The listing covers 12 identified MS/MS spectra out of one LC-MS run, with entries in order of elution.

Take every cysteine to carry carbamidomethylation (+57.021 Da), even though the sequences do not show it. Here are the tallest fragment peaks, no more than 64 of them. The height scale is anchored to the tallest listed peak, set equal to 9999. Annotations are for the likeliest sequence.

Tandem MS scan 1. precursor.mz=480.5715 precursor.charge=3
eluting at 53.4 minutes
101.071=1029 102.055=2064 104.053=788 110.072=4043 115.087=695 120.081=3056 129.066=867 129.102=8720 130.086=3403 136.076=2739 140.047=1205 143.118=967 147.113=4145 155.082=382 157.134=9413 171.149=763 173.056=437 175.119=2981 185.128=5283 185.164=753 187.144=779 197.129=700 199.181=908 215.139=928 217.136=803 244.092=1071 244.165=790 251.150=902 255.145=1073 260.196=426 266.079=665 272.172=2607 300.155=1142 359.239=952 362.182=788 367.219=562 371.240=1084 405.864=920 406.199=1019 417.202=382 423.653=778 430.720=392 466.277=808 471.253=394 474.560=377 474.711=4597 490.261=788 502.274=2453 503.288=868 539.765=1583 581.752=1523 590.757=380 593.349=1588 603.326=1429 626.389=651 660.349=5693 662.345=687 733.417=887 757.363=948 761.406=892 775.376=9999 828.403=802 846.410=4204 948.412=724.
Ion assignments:
101.07,immonium Q
102.06,immonium E
104.05,immonium M
110.07,immonium H
129.10,y1-H2O
130.09,y1-NH3
147.11,y1
197.13,a2
260.20,y2
362.18,b3
405.86,y10^3
406.20,y10^3+i
417.20,b7^2
474.56,precursor-H2O^3
474.71,b8^2
539.77,y9^2
581.75,b10-H2O^2
590.76,b10^2
948.41,b8
Plausible peptides:
1. [Gln->pyro-Glu]-QLHERGEDMTLK	probable
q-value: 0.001; Observed mass: 1438.693 Da; Residues the ladder does not order: Q1-L2, E4-E7, M9-T10

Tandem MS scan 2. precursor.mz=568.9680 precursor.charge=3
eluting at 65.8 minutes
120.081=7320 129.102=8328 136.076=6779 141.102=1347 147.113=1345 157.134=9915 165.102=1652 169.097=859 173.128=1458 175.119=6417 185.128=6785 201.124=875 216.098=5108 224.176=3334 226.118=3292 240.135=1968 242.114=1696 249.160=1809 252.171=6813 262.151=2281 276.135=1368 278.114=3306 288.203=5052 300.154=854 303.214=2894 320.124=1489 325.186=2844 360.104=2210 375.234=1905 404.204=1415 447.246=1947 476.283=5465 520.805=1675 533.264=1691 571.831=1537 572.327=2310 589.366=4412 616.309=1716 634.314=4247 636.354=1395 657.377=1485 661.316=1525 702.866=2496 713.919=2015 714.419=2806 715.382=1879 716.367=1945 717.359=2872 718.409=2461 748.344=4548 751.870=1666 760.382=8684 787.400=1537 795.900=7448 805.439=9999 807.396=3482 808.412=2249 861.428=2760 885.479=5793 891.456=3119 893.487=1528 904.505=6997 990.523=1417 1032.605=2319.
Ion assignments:
175.12,y1
226.12,b2-H2O
303.21,y2
533.26,y4
616.31,b5
634.31,y5
715.38,b6
891.46,y8
990.52,y9
Plausible peptides:
1. DKICVVVGSITDDKR	probable
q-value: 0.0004; Observed mass: 1703.882 Da; Residues the ladder does not order: D1-V5, G8-I10

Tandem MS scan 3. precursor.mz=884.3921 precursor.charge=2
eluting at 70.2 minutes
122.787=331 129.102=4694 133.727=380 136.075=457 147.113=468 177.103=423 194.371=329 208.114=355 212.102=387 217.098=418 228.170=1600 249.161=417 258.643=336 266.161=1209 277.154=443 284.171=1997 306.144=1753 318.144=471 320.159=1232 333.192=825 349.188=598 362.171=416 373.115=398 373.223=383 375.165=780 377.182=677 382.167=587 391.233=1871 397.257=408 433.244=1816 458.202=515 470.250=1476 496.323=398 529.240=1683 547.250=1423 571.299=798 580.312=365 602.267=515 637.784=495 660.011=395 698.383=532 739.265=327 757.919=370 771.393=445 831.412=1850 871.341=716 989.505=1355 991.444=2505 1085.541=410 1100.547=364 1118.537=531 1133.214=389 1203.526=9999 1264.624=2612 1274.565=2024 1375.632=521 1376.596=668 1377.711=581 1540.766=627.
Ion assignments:
129.10,y1-H2O
136.08,immonium Y
147.11,y1
306.14,b3
333.19,y2
362.17,int. PYT
373.12,int. PDC
375.17,b4-H2O
470.25,y3
547.25,b6-H2O
571.30,y4
602.27,y9^2
637.78,y10^2
831.41,y6
991.44,y7
1203.53,y9
1274.57,y10
Plausible peptides:
1. TGFSTAPDCPYTHWK	confident
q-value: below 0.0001; Observed mass: 1766.770 Da; Residues the ladder does not order: T1-F3, S4-T5, P7-D8, P10-Y11

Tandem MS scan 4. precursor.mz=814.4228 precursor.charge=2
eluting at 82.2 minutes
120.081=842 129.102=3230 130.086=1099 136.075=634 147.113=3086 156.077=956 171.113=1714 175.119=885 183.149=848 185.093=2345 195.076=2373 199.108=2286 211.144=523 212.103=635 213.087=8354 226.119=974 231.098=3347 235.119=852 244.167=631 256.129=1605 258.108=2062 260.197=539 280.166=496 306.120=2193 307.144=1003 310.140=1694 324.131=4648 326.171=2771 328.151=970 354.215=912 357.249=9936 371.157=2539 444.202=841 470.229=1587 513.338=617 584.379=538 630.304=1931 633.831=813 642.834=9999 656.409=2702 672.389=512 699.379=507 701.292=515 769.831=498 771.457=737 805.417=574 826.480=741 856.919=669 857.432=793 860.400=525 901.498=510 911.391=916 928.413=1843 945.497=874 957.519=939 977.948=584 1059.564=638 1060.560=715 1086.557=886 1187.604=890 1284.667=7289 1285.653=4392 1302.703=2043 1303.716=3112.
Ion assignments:
129.10,y1-H2O
130.09,y1-NH3
147.11,y1
171.11,int. PT-CO
183.15,int. IP-CO
199.11,int. PT
211.14,int. IP
213.09,b2-H2O
231.10,b2
260.20,y2
310.14,int. PTE-H2O
326.17,b3-H2O
328.15,int. PTE
357.25,y3
513.34,y5
584.38,y6
633.83,y12-H2O^2
642.83,y12^2
699.38,y13^2
701.29,int. PTEMQN
805.42,precursor-H2O^2
826.48,y8
957.52,y9
1086.56,y10
1187.60,y11
1284.67,y12
Plausible peptides:
1. ETIPTEMQNAGVPLK	confident
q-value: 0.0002; Observed mass: 1626.831 Da; Residues the ladder does not order: E1-T2, Q8-N9, G11-V12

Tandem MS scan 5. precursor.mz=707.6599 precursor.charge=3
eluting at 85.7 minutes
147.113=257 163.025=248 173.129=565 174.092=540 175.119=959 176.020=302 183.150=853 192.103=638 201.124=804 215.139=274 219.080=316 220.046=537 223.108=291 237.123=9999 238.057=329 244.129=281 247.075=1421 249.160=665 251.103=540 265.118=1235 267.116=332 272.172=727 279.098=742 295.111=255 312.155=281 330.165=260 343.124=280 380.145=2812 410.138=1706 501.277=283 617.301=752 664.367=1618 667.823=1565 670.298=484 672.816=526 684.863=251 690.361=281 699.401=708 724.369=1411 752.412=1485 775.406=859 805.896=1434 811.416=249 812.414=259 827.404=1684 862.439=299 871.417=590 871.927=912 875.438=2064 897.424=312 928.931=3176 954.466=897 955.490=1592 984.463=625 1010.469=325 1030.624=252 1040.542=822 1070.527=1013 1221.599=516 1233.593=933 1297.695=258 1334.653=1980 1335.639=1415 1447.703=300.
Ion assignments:
175.12,y1
215.14,int. IT
219.08,int. DM-CO
237.12,a2
244.13,int. DK
247.08,int. DM
251.10,int. YD-CO
265.12,b2
267.12,int. MY-CO
272.17,y2
279.10,int. YD
295.11,int. MY
380.15,b3
410.14,int. YDM
501.28,y4
617.30,y9^2
667.82,y10^2
724.37,y11^2
805.90,y12^2
827.40,y6
871.42,y13^2
928.93,y14^2
1010.47,y15^2
1070.53,y8
1233.59,y9
Plausible peptides:
1. TYDMYITYDKYYQTPR	confident
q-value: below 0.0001; Observed mass: 2119.958 Da; Residues the ladder does not order: D9-K10, Q13-T14

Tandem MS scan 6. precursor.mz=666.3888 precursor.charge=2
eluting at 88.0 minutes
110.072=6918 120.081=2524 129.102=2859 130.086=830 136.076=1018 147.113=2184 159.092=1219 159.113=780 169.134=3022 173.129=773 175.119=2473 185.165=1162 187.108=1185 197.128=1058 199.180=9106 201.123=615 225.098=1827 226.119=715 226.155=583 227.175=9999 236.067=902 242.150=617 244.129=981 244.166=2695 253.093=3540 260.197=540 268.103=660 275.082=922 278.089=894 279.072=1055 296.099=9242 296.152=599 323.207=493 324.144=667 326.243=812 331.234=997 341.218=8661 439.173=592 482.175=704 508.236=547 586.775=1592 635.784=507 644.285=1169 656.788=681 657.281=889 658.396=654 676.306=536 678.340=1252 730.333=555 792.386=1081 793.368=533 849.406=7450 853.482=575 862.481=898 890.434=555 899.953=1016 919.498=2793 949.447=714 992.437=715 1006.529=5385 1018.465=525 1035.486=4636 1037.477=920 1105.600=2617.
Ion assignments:
120.08,immonium F
129.10,y1-H2O
130.09,y1-NH3
147.11,y1
199.18,a2
226.12,int. VSG-H2O
227.18,b2
244.13,int. VSG
260.20,y2
326.24,b3
331.23,y3
862.48,y8
919.50,y9
1006.53,y10
1105.60,y11
Plausible peptides:
1. LLVSGGFNNVALK	confident
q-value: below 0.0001; Observed mass: 1330.763 Da; Residues the ladder does not order: G6-V10

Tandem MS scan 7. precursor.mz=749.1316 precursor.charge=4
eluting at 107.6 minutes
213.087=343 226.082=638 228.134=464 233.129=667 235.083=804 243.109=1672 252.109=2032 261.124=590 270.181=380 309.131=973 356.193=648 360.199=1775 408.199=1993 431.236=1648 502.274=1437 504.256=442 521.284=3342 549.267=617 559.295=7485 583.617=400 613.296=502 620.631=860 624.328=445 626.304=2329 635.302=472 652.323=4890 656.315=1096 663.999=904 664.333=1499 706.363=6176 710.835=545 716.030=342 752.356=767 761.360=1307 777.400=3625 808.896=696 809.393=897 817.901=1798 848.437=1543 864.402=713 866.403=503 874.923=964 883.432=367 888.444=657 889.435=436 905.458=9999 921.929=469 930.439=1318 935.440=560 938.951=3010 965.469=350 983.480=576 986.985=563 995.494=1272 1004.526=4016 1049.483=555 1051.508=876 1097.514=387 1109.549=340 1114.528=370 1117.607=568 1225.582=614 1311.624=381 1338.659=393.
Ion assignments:
213.09,int. PD
228.13,int. IN
235.08,b2-NH3
243.11,int. NQ
252.11,b2
270.18,int. GVI
309.13,b3
356.19,int. INQ
360.20,y3
408.20,b4
431.24,y4
502.27,y5
504.26,b5-NH3
521.28,b5
559.30,y6
583.62,b16^3
624.33,a6
626.30,b17^3
635.30,b6-NH3
652.32,b6
664.00,b18^3
664.33,b18^3+i
706.36,y7
710.84,b13^2
716.03,b20^3
752.36,b14-H2O^2
761.36,b14^2
777.40,y8
808.90,b15-H2O^2
809.39,b15-NH3^2
817.90,b15^2
848.44,y9
864.40,b8
866.40,b16-NH3^2
874.92,b16^2
905.46,y10
930.44,b17-NH3^2
935.44,b9
938.95,b17^2
986.99,b18-NH3^2
995.49,b18^2
1004.53,y11
1049.48,b10
1117.61,y12
Plausible peptides:
1. NHGVIMPDANKENTINQLVGAAFGAAGQR	confident
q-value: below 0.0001; Observed mass: 2992.497 Da; Residues the ladder does not order: N1-H2, P7-D8, K11-N13, G27-R29

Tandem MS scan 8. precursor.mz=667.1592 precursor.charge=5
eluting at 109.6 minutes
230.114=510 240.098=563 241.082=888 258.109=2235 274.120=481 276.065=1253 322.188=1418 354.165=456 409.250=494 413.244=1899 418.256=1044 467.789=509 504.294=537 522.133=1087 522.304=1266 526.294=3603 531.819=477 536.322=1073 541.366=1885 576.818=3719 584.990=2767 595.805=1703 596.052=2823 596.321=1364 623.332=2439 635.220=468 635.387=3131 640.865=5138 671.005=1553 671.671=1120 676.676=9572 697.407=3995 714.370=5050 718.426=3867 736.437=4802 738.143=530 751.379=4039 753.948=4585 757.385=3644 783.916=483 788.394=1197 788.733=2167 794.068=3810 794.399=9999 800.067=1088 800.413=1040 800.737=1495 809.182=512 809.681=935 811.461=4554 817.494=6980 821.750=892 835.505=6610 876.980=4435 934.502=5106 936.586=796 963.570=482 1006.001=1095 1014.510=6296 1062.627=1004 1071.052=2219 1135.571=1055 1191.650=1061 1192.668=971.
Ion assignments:
230.11,int. QE-CO
240.10,int. QE-H2O
258.11,int. QE
274.12,int. LC
276.07,int. CD
322.19,int. LAH
409.25,b8-H2O^2
413.24,y6^2
418.26,b8^2
467.79,b9^2
504.29,b5-H2O
522.13,int. CDMD
522.30,b5
526.29,y8^2
531.82,b10^2
576.82,y9^2
584.99,y14^3
623.33,y15^3
635.39,b6
640.87,y10^2
676.68,y16^3
697.41,y11^2
714.37,y17^3
718.43,b7-H2O
736.44,b7
753.95,y12^2
757.39,y18^3
800.07,y19^3
811.46,y13^2
817.49,b8-H2O
835.51,b8
876.98,y14^2
934.50,y15^2
1006.00,y16-NH3^2
1014.51,y16^2
1062.63,b10
1071.05,y17^2
1135.57,y18^2
Plausible peptides:
1. VTLAHLTVVQELCDMDLLKTPEHFPIRR	confident
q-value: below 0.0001; Observed mass: 3330.760 Da; Residues the ladder does not order: V1-H5, P21-E22, H23-R28

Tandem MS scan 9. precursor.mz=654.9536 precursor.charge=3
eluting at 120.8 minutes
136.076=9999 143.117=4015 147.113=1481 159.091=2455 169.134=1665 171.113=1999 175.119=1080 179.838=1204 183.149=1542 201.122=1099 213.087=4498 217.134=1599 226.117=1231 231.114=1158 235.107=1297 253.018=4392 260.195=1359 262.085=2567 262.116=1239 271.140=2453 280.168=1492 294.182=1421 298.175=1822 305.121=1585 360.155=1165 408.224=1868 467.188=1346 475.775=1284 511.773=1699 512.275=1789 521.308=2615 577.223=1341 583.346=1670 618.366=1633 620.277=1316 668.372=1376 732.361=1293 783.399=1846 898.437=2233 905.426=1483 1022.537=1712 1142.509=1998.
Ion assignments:
147.11,y1
262.09,b2
294.18,y2
360.16,int. DFP
408.22,y3
521.31,y4
577.22,b5
620.28,y10^2
668.37,y5
783.40,y6
898.44,y7
1142.51,y9
Plausible peptides:
1. TCVTDFPDEDDFLNFK	confident
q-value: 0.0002; Observed mass: 1961.839 Da; Residues the ladder does not order: T1-C2, V3-D5, D8-E9

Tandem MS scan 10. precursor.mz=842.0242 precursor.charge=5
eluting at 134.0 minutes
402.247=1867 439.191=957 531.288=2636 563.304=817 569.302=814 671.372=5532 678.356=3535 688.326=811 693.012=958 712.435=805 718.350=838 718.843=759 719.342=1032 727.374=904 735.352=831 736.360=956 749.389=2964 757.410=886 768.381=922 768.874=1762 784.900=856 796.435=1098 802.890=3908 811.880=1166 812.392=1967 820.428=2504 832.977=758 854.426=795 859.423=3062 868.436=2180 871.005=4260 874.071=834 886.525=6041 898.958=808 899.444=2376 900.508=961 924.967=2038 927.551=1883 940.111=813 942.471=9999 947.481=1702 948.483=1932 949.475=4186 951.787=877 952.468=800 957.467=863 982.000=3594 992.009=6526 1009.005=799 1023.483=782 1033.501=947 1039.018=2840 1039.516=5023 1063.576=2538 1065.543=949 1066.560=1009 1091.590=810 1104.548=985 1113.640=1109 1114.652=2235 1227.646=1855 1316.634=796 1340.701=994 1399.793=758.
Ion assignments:
671.37,y6
693.01,b20^3
718.84,b14^2
719.34,b14^2+i
727.37,y12^2
768.38,b15^2
784.90,y13^2
802.89,b16-H2O^2
811.88,b16^2
859.42,b17-H2O^2
868.44,b17^2
898.96,y15^2
900.51,y8
924.97,b18^2
942.47,y16^2
982.00,b19^2
992.01,y17^2
1039.02,b20^2
1039.52,b20^2+i
1063.58,y9
1065.54,y18^2
1340.70,y11
Plausible peptides:
1. TAAQMAAFVGHHDVVSLINNFVSIDDLNYYTKPQGLEK	probable
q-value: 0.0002; Observed mass: 4205.085 Da; Residues the ladder does not order: T1-V14, I24-D25, N28-Y29, T31-K32, P33-K38

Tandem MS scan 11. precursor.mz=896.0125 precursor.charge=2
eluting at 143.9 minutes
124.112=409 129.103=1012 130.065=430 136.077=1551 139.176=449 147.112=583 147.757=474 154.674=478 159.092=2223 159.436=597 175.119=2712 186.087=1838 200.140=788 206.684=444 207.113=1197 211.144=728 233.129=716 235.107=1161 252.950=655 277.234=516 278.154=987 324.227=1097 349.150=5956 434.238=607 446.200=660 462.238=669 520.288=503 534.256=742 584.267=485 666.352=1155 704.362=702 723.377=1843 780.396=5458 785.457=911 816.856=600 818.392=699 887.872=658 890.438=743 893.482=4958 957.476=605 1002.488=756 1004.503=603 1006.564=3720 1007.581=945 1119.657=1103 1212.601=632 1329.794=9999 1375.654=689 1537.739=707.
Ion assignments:
136.08,immonium Y
175.12,y1
207.11,a2
211.14,int. LP
235.11,b2
324.23,int. LPL
349.15,b3
434.24,a4
462.24,b4
666.35,y6
723.38,y7
780.40,y8
785.46,b7
893.48,y9
1006.56,y10
1119.66,y11
1329.79,y13
Plausible peptides:
1. SFNLPLLILGGGGYTIR	confident
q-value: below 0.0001; Observed mass: 1790.010 Da; Residues the ladder does not order: S1-F2, P5-L6, G12-I16

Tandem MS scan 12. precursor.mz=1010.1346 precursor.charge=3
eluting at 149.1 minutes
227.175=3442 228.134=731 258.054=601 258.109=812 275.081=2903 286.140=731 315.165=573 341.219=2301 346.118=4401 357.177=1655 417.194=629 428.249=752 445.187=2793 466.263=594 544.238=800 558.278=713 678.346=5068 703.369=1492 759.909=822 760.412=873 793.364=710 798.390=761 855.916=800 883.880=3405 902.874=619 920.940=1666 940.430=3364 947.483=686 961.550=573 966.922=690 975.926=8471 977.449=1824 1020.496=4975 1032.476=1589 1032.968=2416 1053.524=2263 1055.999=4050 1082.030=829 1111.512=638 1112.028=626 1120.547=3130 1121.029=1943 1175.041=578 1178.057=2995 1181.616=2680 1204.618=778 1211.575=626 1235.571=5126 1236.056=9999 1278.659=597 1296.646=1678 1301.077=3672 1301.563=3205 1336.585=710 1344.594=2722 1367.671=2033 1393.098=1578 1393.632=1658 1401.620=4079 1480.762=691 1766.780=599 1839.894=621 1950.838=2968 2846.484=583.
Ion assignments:
227.18,b2
228.13,int. LN
315.17,int. LNS
341.22,b3
428.25,b4
678.35,y5
793.36,y6
798.39,y13^2
855.92,y14^2
940.43,y7
1020.50,y17^2
1053.52,y8
1056.00,y18^2
1111.51,y19-H2O^2
1112.03,y19-NH3^2
1120.55,y19^2
1178.06,y20^2
1181.62,y9
1235.57,y21^2
1296.65,y10
1301.08,y22^2
1301.56,b12-NH3
1344.59,y23^2
1367.67,y11
1393.10,y24-NH3^2
1401.62,y24^2
1480.76,y12
1839.89,y15
Plausible peptides:
1. LLNSMDDEASIEDDIADKIFDCMLVR	confident
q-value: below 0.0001; Observed mass: 3027.382 Da; Residues the ladder does not order: S10-I11, C22-R26

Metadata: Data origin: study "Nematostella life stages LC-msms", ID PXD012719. The sample was taken from Nematostella vectensis. Digest: trypsin. Instrument used: Q Exactive. Fragmentation used: HCD.